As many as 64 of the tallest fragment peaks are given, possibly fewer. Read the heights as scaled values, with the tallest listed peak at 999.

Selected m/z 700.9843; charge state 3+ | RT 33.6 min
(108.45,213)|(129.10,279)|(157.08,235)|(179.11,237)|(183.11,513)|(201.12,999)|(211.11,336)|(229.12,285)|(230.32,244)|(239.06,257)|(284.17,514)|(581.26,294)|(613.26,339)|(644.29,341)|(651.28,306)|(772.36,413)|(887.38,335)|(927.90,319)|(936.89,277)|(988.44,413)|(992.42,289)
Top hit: EVEDKPQASETDGATSGDHK [fairly high]
Mods: none | Molecular formula: C84H133N25O38 | Precursor error: +3.2 ppm | Explained intensity: 57% | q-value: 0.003 | Protein: Uncharacterized protein (LOC112281545, A9TQB2) | Residues: 21-40 | Precursor neutral mass: 2099.931 Da
Assignments:
129.10	y1-18
201.12	a2
211.11	b2-18
229.12	b2
284.17	y2
644.29	y6
772.36	y8
887.38	y9
927.90	y18-18^2+
988.44	y10

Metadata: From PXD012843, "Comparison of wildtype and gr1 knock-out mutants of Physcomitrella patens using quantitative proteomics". The material is from Physcomitrium patens. Sample conditions: material: protonema; treatment: high light; time: 1 h; mixed genotypes: wild type background (plastid roGFP2 sensor line) and gr1 knockout. Enzyme: trypsin. Acquisition: HCD on Q Exactive.